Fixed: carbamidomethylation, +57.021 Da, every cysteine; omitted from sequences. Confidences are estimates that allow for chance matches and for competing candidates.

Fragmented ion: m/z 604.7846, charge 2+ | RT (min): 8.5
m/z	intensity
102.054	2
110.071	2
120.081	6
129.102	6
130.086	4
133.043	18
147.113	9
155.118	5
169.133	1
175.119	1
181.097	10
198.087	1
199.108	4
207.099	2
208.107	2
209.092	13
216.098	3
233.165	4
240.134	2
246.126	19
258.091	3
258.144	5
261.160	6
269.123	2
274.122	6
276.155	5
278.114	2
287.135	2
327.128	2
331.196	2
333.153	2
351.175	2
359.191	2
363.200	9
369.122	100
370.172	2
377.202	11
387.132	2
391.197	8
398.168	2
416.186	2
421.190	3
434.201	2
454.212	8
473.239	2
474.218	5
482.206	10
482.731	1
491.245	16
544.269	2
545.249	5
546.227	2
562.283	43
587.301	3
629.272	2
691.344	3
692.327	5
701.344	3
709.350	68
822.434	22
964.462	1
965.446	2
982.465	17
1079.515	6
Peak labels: 147.113 (y1), 276.155 (y2), 377.202 (y3), 491.245 (y4), 562.283 (y5), 709.350 (y6), 822.434 (y7), 982.465 (y8), 1079.515 (y9), 387.132 (b3), 129.102 (y1-H2O), 130.086 (y1-NH3), 258.144 (y2-H2O), 359.191 (y3-H2O), 473.239 (y4-H2O), 474.218 (y4-NH3), 544.269 (y5-H2O), 691.344 (y6-H2O), 692.327 (y6-NH3), 964.462 (y8-H2O), 965.446 (y8-NH3), 482.731 (y8-H2O^2+), 209.092 (b2-H2O), 369.122 (b3-H2O), 482.206 (b4-H2O), 629.272 (b5-H2O), 102.054 (a1), 199.108 (a2), 198.087 (internal NT-H2O), 216.098 (internal NT), 233.165 (internal LF-CO), 246.126 (internal CL-CO), 258.091 (internal PC), 261.160 (internal LF), 269.123 (internal ANT-H2O), 274.122 (internal CL), 287.135 (internal ANT), 333.153 (internal FAN), 421.190 (internal CLF), 434.201 (internal FANT), 120.081 (immonium F), 133.043 (immonium C(cam))
Potential peptides: {"EPCLFANTEK": 0.99}
Formula: C52H81N13O18S
Precursor error: +0.3 ppm
Bond coverage: 9 of 9
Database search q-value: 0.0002
Observed mass: 1207.555 Da

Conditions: Proteolysis: trypsin. Spectrometer: Orbitrap Fusion Lumos.